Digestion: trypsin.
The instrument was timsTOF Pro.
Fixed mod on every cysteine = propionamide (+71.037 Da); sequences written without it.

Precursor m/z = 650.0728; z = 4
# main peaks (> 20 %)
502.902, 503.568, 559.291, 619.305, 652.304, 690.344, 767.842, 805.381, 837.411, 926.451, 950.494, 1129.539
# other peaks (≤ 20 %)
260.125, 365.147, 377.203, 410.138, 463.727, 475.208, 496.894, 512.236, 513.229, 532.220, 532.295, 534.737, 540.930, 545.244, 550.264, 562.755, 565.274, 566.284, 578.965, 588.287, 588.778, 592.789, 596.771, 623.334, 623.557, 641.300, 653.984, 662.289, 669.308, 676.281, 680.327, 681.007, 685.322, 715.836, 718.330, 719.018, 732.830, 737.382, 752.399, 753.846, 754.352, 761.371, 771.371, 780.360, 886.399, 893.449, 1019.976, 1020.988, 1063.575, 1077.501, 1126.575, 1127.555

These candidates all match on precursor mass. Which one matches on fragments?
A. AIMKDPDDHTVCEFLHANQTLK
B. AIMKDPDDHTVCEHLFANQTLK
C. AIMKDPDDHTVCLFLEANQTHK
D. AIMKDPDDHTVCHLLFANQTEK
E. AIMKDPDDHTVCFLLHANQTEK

Selected: D, AIMKDPDDHTVCHLLFANQTEK. Series b and y, matched ions: 10 for A, 10 for B, 10 for C, 17 for D and 13 for E.

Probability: 99%
Assigned peaks: 837.411 -> y7 | 950.494 -> y8 | 690.344 -> y6 | 559.291 -> b5 | 619.305 -> y5 | 767.842 -> b13^2+ | 771.371 -> b7 | 680.327 -> y17^3+ | 512.236 -> b9^2+ | 1063.575 -> y9 | 761.371 -> y19^3+ | 737.382 -> y12^2+ | 562.755 -> b10^2+ | 886.399 -> b8 | 1077.501 -> y18^2+ | 532.295 -> y9^2+ | 377.203 -> y3